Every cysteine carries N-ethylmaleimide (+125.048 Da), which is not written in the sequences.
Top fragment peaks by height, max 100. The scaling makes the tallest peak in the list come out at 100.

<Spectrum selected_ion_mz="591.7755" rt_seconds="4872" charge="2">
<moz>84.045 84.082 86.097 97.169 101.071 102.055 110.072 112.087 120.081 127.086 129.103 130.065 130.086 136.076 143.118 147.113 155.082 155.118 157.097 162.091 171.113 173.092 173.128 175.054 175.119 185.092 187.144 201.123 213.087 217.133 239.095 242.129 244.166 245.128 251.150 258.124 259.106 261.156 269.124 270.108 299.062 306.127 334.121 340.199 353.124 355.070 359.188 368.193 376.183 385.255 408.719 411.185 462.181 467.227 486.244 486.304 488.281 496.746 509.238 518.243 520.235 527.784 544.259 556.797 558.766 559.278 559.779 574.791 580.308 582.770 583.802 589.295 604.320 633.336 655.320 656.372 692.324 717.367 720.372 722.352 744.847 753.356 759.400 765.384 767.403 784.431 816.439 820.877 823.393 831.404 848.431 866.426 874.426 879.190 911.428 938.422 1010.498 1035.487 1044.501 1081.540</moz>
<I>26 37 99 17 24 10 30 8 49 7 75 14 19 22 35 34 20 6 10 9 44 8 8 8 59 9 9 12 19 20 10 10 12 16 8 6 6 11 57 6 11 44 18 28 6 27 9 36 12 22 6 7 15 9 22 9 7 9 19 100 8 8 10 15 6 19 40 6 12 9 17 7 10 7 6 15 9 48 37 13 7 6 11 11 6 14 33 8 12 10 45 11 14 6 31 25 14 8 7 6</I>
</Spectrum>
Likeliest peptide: FPDTSM[Oxidation]EAIR
Probability correct: 99%
Close rivals: none close
PTMs: oxidation on M6; Mass error: -1.9 ppm; Bonds covered: 6 of 9; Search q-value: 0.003; Neutral mass: 1181.536 Da; Order not shown by the fragments: S5-M6, E7-I9
Labelled peaks:
175.12: y1 +R
488.28: y4 +EAI
722.35: y6 +SM[Oxidation]
823.39: y7 +T
938.42: y8 +D
1035.49: y9 +P
518.24: y9++
245.13: b2 +FP
759.40: y7-CH4SO
874.43: y8-CH4SO
486.24: y9-CH4SO++
509.24: y9-H2O++
217.13: a2
559.78: p-CH4SO++
582.77: p-H2O++
84.05: imm(E-H2O)
86.10: imm(L/I)
102.06: imm(E)
112.09: imm(R-NH3)
120.08: imm(F)
Likely co-fragmented peptide: M[Oxidation]WQSM[Oxidation]TPLR (2+, m/z 591.28): b2 334.12, y3 385.26, b3 462.18, y4 486.30, y5 633.34, y6 720.37, y7 848.43

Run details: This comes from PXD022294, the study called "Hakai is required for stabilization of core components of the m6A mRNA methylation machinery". Sample: Drosophila melanogaster. Sample conditions: strain: S2R+; material: cells; genotype: control knockdown (lacZ dsRNA). The digesting enzyme was trypsin. Fragmentation by HCD; spectra measured on Q Exactive Plus.